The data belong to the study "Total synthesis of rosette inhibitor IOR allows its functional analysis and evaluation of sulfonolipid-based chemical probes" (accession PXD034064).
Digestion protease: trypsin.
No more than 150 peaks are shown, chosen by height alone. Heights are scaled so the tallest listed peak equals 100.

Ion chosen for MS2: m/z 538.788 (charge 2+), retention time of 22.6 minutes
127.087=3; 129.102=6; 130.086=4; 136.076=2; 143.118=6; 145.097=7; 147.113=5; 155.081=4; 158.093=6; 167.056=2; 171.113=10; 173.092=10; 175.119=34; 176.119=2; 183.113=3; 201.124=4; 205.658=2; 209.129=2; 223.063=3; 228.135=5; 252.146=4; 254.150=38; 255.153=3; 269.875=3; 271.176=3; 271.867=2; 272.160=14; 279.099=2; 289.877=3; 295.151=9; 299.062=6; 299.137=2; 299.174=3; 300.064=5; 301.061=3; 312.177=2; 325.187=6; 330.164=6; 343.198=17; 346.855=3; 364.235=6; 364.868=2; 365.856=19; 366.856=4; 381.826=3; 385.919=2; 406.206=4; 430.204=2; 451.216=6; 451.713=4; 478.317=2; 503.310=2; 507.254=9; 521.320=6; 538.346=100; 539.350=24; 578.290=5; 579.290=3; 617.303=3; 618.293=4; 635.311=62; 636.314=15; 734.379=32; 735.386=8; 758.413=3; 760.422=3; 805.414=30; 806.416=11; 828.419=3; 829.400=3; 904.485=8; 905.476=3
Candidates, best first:
1. ATVAVGATSGSR, 0.99
Elemental formula: C43H77N15O17; Theoretical neutral mass: 1075.5622 Da; Bond coverage: 8 of 11; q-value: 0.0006; From protein: TNFR-Cys domain-containing protein (PTSG_09083, F2UM60); Residues: 1596-1607; Neutral mass: 1075.561 Da
Peak identities:
- 175.119: y(1)
- 406.206: y(4)
- 507.254: y(5)
- 578.290: y(6)
- 635.311: y(7)
- 734.379: y(8)
- 805.414: y(9)
- 904.485: y(10)
- 173.092: b(2)
- 272.160: b(3)
- 343.198: b(4)
- 158.093: y(1)-NH3
- 617.303: y(7)-H2O
- 155.081: b(2)-H2O
- 254.150: b(3)-H2O
- 325.187: b(4)-H2O
- 145.097: a(2)
- 143.118: int. VA-CO
- 171.113: int. VA
- 183.113: int. TV-H2O
- 201.124: int. TV
- 228.135: int. AVG
- 299.174: int. AVGA
- 255.153: b(3)-H2O iso1
- 579.290: y(6) iso1
- 636.314: y(7) iso1
- 735.386: y(8) iso1
- 806.416: y(9) iso1